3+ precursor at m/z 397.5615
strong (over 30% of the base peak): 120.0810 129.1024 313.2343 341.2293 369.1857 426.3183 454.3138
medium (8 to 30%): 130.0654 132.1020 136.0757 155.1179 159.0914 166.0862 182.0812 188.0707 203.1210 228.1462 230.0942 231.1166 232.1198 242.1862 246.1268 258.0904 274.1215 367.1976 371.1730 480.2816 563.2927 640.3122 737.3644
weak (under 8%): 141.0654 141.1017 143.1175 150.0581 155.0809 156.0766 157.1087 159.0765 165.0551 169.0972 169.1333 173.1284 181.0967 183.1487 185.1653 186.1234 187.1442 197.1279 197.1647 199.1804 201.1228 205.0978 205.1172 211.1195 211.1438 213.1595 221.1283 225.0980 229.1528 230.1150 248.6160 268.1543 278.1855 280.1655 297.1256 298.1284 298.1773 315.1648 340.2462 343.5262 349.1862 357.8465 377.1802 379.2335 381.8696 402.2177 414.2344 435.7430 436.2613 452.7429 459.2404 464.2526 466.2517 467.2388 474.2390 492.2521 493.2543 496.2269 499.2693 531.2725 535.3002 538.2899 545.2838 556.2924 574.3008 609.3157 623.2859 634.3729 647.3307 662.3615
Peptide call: RAILPC[Carbamidomethyl]IKGY - 60%; RAIIPC[Carbamidomethyl]IKGY - 35%
I/L variants: identical fragment masses.
Neutral mass: 1189.663 Da
Annotated peaks for the leading candidate: 182.0812 is y1 | 367.1976 is y3 | 480.2816 is y4 | 640.3122 is y5 | 737.3644 is y6 | 369.1857 is y6^2 | 228.1462 is b2 | 341.2293 is b3 | 454.3138 is b4 | 349.1862 is y3-H2O | 623.2859 is y5-NH3 | 211.1195 is b2-NH3 | 313.2343 is a3 | 426.3183 is a4 | 371.1730 is int LPC[Carbamidomethyl] | 402.2177 is int C[Carbamidomethyl]IK | 459.2404 is int C[Carbamidomethyl]IKG | 499.2693 is int PC[Carbamidomethyl]IK | 556.2924 is int PC[Carbamidomethyl]IKG | 136.0757 is immonium Y

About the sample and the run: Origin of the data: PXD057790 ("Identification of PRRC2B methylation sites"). The biological source of the sample is Homo sapiens. Sample conditions: strain: HEK 293T; extract: chymotrypsin digest. Protein digestion was performed with chymotrypsin. Data were collected with HCD fragmentation on Q Exactive.